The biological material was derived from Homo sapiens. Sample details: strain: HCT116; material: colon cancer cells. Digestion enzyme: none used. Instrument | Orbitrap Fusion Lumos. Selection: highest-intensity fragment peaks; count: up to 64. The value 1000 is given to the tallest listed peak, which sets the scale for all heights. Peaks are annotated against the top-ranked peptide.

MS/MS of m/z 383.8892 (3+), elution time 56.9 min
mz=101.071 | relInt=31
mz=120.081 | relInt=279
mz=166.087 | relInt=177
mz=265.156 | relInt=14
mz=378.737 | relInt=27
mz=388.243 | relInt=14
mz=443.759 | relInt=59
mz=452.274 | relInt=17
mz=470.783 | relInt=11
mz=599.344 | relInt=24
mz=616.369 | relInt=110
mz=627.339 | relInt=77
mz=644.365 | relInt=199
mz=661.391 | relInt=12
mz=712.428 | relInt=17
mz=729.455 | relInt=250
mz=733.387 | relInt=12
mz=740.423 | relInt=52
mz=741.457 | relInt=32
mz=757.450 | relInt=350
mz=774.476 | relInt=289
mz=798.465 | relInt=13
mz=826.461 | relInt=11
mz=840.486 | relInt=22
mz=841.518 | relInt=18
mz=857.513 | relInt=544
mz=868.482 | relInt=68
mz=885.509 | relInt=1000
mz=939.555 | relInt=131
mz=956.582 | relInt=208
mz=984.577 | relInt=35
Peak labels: 166.087 is y1+, 265.156 is y2+, 644.365 is b5+, 757.450 is b6+, 885.509 is b7+, 984.577 is b8+, 733.387 is y6-NH3+, 627.339 is b5-NH3+, 740.423 is b6-NH3+, 868.482 is b7-NH3+, 616.369 is a5+, 729.455 is a6+, 857.513 is a7+, 956.582 is a8+, 101.071 is imm. Q, 120.081 is imm. F
Potential peptides:
1. RRSPFLQVF - 0.99
Modifications: none; Molecular formula: C54H84N16O12; Error: +0.3 ppm; Matched intensity: 83%; Bond coverage: 4 of 8; Taxon: Homo sapiens